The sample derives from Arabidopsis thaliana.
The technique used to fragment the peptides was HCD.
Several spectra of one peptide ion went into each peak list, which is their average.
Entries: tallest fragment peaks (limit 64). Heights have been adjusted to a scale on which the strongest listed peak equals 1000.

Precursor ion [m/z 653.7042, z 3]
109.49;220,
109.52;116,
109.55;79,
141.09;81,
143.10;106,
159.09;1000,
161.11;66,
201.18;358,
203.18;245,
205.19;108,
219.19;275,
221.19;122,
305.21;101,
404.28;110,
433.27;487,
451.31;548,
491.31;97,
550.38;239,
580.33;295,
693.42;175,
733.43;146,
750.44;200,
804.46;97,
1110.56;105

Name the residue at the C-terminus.
K (lysine).

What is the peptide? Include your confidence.
[iTRAQ8plex]-QFLGMNDLWVK[iTRAQ8plex], probability 99%

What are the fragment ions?
159.09: imm W; 305.21: cleaved tag; 433.27: b1; 451.31: y1; 550.38: y2; 580.33: b2; 693.42: b3; 750.44: b4; 1110.56: b7

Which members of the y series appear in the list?
y1 and y2.